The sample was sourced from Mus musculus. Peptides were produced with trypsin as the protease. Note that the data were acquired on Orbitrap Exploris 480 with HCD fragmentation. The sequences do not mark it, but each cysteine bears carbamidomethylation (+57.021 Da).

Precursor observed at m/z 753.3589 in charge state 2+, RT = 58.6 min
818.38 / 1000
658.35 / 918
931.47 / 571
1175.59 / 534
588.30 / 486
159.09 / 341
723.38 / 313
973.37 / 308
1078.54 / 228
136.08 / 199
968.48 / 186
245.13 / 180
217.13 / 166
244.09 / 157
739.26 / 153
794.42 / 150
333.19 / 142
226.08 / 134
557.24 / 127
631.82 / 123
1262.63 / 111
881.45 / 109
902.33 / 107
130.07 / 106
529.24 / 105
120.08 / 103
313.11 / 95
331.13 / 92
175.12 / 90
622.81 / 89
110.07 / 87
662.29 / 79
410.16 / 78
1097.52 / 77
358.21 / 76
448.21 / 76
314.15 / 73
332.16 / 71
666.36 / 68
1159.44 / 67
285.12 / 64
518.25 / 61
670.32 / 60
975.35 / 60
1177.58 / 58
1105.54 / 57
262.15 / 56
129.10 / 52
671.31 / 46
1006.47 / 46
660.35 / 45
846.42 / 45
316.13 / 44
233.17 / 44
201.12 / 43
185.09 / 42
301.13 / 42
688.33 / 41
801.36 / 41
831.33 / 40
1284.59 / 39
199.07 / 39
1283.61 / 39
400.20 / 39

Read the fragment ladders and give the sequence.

The precursor has m/z 753.3589 and charge 2+, which gives a neutral mass of 1504.703 Da.

y series, read from the C-terminus, starting from water plus a proton (19.018):
y1 175.12: +156.10 = R
y2 262.15: +87.03 = S
y3 333.19: +71.04 = A
y4 448.21: +115.02 = D
y6 658.35: +210.14 = a gap that could be L/I + P
y7 818.38: +160.03 = C(+57.02)
y8 931.47: +113.09 = L/I
y9 1078.54: +147.07 = F
y10 1175.59: +97.05 = P
y11 1262.63: +87.04 = S
Subtract the last y ion from the whole peptide (MH+): 243.08 = a gap that could be D + Q, or E + N

b series read N-terminus first; origin at a proton (1.007):
b2 244.09: +243.08 = a gap that could be D + Q, or E + N, or G + W
b3 331.13: +87.04 = S
b 688.33: +357.20 = an unread stretch

Together the steps give [243.08 Da]SPFLC[210.14 Da]DASR, with each open stretch written as its mass. Any L could be I.

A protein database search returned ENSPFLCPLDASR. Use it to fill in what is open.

EN weighs 243.086, for the gap of 243.08.
PL weighs 210.137, for the gap of 210.14.
Its calculated mass is 1504.698 Da, and the precursor gives 1504.703.

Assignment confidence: very strong
Annotated peaks:
175.12 → y1
262.15 → y2
333.19 → y3
448.21 → y4
658.35 → y6
818.38 → y7
931.47 → y8
1078.54 → y9
1175.59 → y10
588.30 → y10^2
1262.63 → y11
631.82 → y11^2
244.09 → b2
331.13 → b3
688.33 → b6
801.36 → y7-17
622.81 → y11-18^2
226.08 → b2-18
313.11 → b3-18
410.16 → b4-18
557.24 → b5-18
670.32 → b6-18
671.31 → b6-17
831.33 → b7-17
185.09 → internal SP
217.13 → internal PF-28
245.13 → internal PF
358.21 → internal PFL
518.25 → internal PFLC
120.08 → Imm-F